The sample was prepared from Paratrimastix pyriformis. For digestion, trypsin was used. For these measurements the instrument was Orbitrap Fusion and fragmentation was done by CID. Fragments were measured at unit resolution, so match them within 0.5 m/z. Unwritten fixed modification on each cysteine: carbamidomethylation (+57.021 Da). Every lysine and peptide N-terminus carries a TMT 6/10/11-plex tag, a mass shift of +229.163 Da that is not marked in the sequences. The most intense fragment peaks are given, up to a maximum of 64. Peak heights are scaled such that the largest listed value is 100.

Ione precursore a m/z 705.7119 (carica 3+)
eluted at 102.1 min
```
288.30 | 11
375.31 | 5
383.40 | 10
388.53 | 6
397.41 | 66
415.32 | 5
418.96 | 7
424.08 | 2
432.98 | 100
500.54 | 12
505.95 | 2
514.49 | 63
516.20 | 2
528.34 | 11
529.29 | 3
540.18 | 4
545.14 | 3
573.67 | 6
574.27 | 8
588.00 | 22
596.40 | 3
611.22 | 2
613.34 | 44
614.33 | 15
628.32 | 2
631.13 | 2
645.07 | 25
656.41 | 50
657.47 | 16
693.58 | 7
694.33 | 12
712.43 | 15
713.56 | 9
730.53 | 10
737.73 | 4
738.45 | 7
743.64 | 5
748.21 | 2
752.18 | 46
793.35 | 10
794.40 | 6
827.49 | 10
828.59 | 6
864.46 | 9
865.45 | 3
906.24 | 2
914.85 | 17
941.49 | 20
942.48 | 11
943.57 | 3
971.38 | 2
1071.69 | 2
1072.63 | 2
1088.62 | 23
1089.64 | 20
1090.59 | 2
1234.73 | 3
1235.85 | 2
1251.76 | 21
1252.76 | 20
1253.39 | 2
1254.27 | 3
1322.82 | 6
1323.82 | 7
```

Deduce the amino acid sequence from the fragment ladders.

Given a precursor m/z of 705.7119 and a charge of 3+, the neutral mass equals 2114.114 Da.

y series, reading in from the C-terminus, initial value water plus a proton (19.018):
y2 288.30: +269.28 = a mass that would fit L/I + R
y4 516.20: +227.90 = a mass that would fit D + L/I, or E + V, or M + P, or N + N
y5 613.34: +97.14 = P
y6 712.43: +99.09 = V
y7 827.49: +115.06 = D
y8 941.49: +114.00 = N
y9 1088.62: +147.13 = F
y10 1251.76: +163.14 = Y
y11 1322.82: +71.06 = A
Interval from the last y ion to the full peptide (MH+): 792.30 = residues left unassigned

b fragments, read from the N-terminus, starting with one proton (1.007):
b2 415.32: +414.31 = a mass that would fit A + N, or G + Q, after taking off the terminal +229.16
b3 528.34: +113.02 = L/I
b4 656.41: +128.07 = Q
b5 793.35: +136.94 = H
b6 864.46: +71.11 = A

These steps get as far as <gap 414.31>LQHAYFNDVP<gap 227.90><gap 269.28>, leaving the gaps open. L is written for L/I.

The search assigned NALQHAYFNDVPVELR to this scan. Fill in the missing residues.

414.31: [+229.1629]-NA, 414.243 by calculation
227.90: VE, 228.111 by calculation
269.28: LR, 269.185 by calculation
The whole peptide comes to 2114.111 Da, against 2114.114 measured.

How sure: 99%
Labelled peaks: 288.30 = y2, 397.41 = b5(2+), 415.32 = b2, 432.98 = b6(2+), 514.49 = b7(2+), 516.20 = y4, 528.34 = b3, 529.29 = b3 M+1, 588.00 = b8(2+), 596.40 = y5-NH3, 613.34 = y5, 614.33 = y5 M+1, 645.07 = b9(2+), 656.41 = b4, 657.47 = b4 M+1, 712.43 = y6, 713.56 = y6 M+1, 730.53 = y12(2+), 752.18 = b11(2+), 793.35 = b5, 827.49 = y7, 828.59 = y7 M+1, 864.46 = b6, 865.45 = b6 M+1, 914.85 = b14(2+), 941.49 = y8, 942.48 = y8 M+1, 1088.62 = y9, 1089.64 = y9 M+1, 1251.76 = y10, 1252.76 = y10 M+1, 1322.82 = y11